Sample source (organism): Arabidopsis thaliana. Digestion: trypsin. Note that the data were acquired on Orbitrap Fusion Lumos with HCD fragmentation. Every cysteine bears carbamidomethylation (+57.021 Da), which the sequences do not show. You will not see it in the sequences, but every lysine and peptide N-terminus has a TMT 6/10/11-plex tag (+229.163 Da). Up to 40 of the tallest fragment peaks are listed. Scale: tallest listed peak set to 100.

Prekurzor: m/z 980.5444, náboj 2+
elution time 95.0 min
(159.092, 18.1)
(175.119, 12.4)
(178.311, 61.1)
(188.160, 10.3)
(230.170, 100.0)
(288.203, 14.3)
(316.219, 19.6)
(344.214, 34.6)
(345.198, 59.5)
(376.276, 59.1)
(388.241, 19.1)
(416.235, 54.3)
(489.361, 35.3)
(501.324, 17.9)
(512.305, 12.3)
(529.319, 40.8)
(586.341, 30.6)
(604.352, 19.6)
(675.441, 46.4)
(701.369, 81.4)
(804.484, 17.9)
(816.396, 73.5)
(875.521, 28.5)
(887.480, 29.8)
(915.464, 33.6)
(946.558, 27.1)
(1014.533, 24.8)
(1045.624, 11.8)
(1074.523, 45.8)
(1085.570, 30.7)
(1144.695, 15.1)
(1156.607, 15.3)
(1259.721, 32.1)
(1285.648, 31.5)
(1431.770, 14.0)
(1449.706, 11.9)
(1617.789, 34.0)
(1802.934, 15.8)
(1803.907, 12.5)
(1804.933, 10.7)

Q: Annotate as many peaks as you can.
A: 159.092 is W immonium, 230.170 is intact tag, 345.198 is b1, 376.276 is y1, 388.241 is a2, 416.235 is b2, 489.361 is y2, 501.324 is a3, 529.319 is b3, 586.341 is b4, 675.441 is y3, 701.369 is b5, 804.484 is y4, 816.396 is b6, 875.521 is y5, 915.464 is b7, 946.558 is y6, 1014.533 is b8, 1045.624 is y7, 1085.570 is b9, 1144.695 is y8, 1156.607 is b10, 1259.721 is y9, 1285.648 is b11, 1431.770 is y11

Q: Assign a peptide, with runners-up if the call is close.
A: DALGN[+0.9840]DVVAAEWLK
Chance of being right: 0.99